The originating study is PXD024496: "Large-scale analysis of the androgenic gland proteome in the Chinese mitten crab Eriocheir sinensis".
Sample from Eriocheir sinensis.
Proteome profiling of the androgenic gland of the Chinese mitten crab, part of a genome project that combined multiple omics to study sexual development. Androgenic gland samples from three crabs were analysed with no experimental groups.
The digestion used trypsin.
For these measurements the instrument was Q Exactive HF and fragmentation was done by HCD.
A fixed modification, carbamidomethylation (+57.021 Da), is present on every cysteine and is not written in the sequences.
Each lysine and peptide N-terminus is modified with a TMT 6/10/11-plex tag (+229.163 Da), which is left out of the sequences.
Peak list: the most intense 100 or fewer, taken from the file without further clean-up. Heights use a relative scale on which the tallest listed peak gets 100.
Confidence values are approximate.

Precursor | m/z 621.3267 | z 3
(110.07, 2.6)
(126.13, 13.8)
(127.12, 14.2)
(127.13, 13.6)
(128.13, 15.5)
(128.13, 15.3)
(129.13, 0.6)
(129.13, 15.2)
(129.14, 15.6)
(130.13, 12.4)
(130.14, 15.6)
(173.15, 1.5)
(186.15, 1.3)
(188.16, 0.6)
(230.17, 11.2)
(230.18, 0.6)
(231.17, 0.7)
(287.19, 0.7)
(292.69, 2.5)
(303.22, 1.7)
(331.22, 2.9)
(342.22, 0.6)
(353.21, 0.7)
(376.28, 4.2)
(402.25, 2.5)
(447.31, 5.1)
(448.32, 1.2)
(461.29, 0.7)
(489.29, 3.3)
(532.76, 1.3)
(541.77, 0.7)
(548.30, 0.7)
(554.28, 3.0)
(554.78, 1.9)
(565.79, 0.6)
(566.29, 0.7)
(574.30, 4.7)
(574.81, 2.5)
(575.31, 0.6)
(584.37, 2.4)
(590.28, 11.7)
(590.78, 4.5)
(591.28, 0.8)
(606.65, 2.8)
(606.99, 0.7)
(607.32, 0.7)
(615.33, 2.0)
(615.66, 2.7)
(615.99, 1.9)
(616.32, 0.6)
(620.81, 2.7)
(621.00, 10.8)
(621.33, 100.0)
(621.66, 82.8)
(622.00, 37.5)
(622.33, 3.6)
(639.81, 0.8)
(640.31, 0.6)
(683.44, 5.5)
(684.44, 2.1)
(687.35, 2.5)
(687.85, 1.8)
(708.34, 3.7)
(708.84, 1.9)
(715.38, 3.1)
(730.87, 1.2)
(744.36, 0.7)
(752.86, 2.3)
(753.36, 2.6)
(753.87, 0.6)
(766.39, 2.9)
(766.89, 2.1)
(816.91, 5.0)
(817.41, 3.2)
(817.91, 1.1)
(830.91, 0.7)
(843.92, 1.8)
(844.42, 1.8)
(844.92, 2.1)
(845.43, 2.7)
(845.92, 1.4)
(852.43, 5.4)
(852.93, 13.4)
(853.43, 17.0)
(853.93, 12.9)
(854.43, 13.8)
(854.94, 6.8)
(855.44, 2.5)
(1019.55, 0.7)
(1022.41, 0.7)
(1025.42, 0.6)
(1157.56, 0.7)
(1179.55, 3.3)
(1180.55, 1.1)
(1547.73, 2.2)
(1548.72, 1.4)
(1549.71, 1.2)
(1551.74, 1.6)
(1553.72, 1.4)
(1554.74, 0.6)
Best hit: TASPEQAQDVHAK with a sodium ion in place of a proton (+21.982 Da) (unlocalised) - 90%
Annotated peaks: immonium H (110.07); reporter ion (126.13); reporter ion (127.12); reporter ion (127.13); reporter ion (128.13); reporter ion (128.13); reporter ion (129.13); reporter ion (129.13); reporter ion (129.14); reporter ion (130.13); reporter ion (130.14); tag ion (230.17); tag ion isotope (231.17); y3++ (292.69); a1 (303.22); b1 (331.22); y4++ (342.22); y1 (376.28); b2 (402.25); y2 (447.31); y2 isotope (448.32); a3 (461.29); b3 (489.29); y8-NH3++ (565.79); y8-NH3++ isotope (566.29); y8++ (574.30); y8++ isotope (574.81); y8++ 2nd isotope (575.31); y3 (584.37); precursor-H2O+++ (615.33); precursor-NH3+++ (615.66); precursor-NH3+++ isotope (615.99); precursor-NH3+++ 2nd isotope (616.32); precursor+++ (621.33); precursor+++ isotope (621.66); precursor+++ 2nd isotope (622.00); precursor+++ 3rd isotope (622.33); y4 (683.44); y4 isotope (684.44); y10++ (687.35); y10++ isotope (687.85); b11++ (708.34); b11++ isotope (708.84); b5 (715.38); y11++ (730.87); y12++ (766.39); y12++ isotope (766.89); y7 (1019.55); b9 (1179.55); b9 isotope (1180.55)